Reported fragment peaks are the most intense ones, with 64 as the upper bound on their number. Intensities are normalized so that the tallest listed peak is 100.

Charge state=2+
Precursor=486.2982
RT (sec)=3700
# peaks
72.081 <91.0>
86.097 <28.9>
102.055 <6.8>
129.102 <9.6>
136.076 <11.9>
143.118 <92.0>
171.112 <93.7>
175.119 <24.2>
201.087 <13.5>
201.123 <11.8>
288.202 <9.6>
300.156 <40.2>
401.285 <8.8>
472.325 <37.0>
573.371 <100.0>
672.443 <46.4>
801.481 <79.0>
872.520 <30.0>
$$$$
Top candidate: VAEVTAILR 0.99
Modifications: none
Calculated mass: 970.5811 Da
Bonds covered: 8 of 8
Protein match: Probable cell division protein WhiA (whiA, A0AAJ5VDP6)
Location: 23-31
Observed mass: 970.582 Da
Order not shown by the fragments: none
Peak annotations:
72.081 → Imm-V
86.097 → Imm-L/I
102.055 → Imm-E
143.118 → a2
171.112 → b2
175.119 → y1
201.087 → int(AE)
201.123 → int(VT)
288.202 → y2
300.156 → b3
401.285 → y3
472.325 → y4
573.371 → y5
672.443 → y6
801.481 → y7
872.520 → y8

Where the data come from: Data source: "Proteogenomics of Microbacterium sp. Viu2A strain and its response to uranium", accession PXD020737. Taxon: Microbacterium sp. Sample details: strain: Viu2A. The peptides result from digestion with trypsin. Instrument: Q Exactive HF.